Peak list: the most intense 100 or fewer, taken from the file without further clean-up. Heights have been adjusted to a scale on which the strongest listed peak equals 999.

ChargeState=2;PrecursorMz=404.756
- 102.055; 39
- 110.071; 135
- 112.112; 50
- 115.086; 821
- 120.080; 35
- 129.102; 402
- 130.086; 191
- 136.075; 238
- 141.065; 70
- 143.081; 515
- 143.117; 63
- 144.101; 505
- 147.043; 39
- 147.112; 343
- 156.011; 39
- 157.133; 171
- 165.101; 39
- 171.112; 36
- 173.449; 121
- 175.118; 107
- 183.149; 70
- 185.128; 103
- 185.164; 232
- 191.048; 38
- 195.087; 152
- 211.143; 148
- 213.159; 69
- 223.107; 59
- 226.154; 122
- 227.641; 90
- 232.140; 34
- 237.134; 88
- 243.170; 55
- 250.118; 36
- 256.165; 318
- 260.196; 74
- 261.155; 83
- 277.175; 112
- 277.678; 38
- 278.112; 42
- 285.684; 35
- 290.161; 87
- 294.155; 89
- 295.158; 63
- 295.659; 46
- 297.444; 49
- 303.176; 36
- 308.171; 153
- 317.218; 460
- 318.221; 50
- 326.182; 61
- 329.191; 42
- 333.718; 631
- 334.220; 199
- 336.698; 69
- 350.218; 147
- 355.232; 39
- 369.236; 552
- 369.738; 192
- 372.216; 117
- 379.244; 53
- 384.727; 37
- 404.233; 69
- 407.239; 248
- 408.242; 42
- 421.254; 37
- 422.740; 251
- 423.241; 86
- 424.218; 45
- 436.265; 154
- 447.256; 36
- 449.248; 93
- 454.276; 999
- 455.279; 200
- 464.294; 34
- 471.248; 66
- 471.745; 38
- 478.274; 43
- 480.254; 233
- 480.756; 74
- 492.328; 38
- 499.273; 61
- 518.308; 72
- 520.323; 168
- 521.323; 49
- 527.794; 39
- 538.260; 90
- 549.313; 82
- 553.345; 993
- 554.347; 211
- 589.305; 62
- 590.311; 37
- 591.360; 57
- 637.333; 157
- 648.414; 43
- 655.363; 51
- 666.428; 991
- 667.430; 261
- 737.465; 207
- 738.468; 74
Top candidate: AALVHGLK [99%]
Modified residues: none
Theoretical neutral mass: 807.4967 Da
Bonds covered: 7 of 7
Measured neutral mass: 807.497 Da
Stretches of unproven order: none
Fragment ions:
y1 147.112
y2 260.196
y3 317.218
y4 454.276
y4++ 227.641
y5 553.345
y5++ 277.175
y6 666.428
y6++ 333.718
y7 737.465
y7++ 369.236
b2 143.081
b3 256.165
b4 355.232
b6 549.313
y1-H2O 129.102
y1-NH3 130.086
y2-NH3 243.170
y4-H2O 436.265
a2 115.086
internal-GL-CO 143.117
internal-AL-CO 157.133
internal-GL 171.112
internal-AL 185.128
internal-LV-CO 185.164
internal-HG 195.087
internal-LV 213.159
internal-VH 237.134
internal-VHG 294.155
internal-HGL 308.171
internal-LVH 350.218
internal-LVHG 407.239
internal-ALVH 421.254
Imm-H 110.071
y5++ M+1 277.678
y3 M+1 318.221
y6++ M+1 334.220
y7++ M+1 369.738
internal-LVHG M+1 408.242
y4 M+1 455.279
y5 M+1 554.347
y6 M+1 667.430
y7 M+1 738.468

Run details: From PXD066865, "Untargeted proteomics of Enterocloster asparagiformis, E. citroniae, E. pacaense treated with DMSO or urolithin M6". The sample: material: cell lysate; treatment: vehicle (DMSO); time: 4 h. For digestion, trypsin was used. Spectra from Orbitrap Fusion.